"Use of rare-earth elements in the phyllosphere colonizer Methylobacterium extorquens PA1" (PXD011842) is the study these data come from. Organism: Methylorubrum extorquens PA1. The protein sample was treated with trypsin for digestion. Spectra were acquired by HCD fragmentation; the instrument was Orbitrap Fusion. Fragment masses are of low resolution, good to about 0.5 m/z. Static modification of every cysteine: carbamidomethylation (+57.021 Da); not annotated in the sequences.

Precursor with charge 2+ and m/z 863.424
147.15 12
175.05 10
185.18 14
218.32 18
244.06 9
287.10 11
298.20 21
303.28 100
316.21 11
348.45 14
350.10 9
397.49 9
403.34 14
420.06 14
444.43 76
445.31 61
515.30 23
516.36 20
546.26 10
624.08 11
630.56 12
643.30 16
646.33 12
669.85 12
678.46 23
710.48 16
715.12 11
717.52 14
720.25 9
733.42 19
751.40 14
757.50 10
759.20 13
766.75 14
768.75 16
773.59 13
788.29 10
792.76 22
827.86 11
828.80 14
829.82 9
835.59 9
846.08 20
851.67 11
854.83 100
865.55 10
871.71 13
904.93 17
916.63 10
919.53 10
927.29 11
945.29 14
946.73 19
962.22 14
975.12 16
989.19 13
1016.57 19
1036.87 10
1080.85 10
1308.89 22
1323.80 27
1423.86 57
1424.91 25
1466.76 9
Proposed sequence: MRDGIHPSSVVEDGAR
Certainty: probable
Mods: none; Theoretical neutral mass: 1724.8264 Da; Matched intensity: 33%; Bonds covered: 7 of 15; Protein: Acyl-[acyl-carrier-protein]--UDP-N-acetylglucosamine O-acyltransferase (lpxA, A0A2N9AIM4); Residues: 1-16; Taxon: Methylorubrum extorquens; Neutral mass: 1724.833 Da
Peaks accounted for:
303.28 → y3
403.34 → b3
646.33 → y6
710.48 → b6
720.25 → y14 2+
854.83 → p-H2O 2+
919.53 → y9
1016.57 → y10
1308.89 → b12
1323.80 → y13
1423.86 → b13
1424.91 → b13 iso1